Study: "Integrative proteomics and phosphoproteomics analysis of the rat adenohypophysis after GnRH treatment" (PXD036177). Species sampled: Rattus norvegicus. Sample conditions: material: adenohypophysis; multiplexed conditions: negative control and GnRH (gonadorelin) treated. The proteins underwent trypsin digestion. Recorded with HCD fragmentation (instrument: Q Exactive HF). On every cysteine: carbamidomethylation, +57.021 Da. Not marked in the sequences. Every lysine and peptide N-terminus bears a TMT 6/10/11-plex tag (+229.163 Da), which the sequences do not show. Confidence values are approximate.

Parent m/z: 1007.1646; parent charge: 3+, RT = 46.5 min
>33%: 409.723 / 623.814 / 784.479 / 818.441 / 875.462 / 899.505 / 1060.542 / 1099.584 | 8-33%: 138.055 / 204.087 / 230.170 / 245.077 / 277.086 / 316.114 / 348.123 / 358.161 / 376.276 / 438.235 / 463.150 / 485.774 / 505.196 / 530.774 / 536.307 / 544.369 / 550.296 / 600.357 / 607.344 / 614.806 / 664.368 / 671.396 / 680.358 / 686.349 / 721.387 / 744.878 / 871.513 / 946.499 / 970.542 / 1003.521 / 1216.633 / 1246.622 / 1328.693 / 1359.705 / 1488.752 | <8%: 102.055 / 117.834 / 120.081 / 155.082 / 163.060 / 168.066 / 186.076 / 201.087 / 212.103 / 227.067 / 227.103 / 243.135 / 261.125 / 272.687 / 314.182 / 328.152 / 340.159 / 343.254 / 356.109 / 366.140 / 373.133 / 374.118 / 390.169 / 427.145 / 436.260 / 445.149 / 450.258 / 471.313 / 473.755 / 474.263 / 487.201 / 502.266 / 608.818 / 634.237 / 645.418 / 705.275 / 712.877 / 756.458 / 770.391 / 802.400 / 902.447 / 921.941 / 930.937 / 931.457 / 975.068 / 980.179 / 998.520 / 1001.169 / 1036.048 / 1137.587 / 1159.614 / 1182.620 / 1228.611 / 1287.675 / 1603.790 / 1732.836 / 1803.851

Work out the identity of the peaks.
102.055 (Imm-E) | 155.082 (internal-GP) | 201.087 (internal-EA) | 212.103 (internal-GPG) | 227.067 (internal-ED-H2O) | 230.170 (tag ion) | 243.135 (internal-LE) | 245.077 (internal-ED) | 261.125 (internal-M(ox)L) | 277.086 (internal-EM(ox)) | 316.114 (internal-DAE) | 343.254 (b1) | 348.123 (internal-AEM(ox)) | 356.109 (internal-EDE-H2O) | 358.161 (internal-LED) | 373.133 (internal-DEAG) | 374.118 (internal-EDE) | 376.276 (y1) | 390.169 (internal-EM(ox)L) | 409.723 (y6++) | 438.235 (y7++) | 463.150 (internal-DAEM(ox)) | 471.313 (b2) | 473.755 (y8++) | 487.201 (internal-LEDE) | 502.266 (y9++) | 505.196 (internal-M(ox)LED) | 530.774 (y10++) | 536.307 (y2) | 600.357 (b3) | 607.344 (y3) | 608.818 (y12++) | 664.368 (y4) | 671.396 (b4) | 721.387 (y5) | 784.479 (b5) | 818.441 (y6) | 871.513 (a6) | 875.462 (y7) | 899.505 (b6) | 946.499 (y8) | 970.542 (b7) | 1001.169 (p-H2O+++) | 1003.521 (y9) | 1060.542 (y10) | 1099.584 (b8) | 1159.614 (y11) | 1182.620 (b9-CH4SO) | 1216.633 (y12) | 1228.611 (b9-H2O) | 1246.622 (b9) | 1287.675 (y13) | 1359.705 (b10) | 1488.752 (b11) | 1803.851 (b14)

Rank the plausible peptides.
LQEALDAEM(ox)LEDEAGVGGAGPGGACK, probability 0.99

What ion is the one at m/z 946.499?
m/z 946.499 represents y8, namely the last 8 residues (AGPGGACK), charge 1+.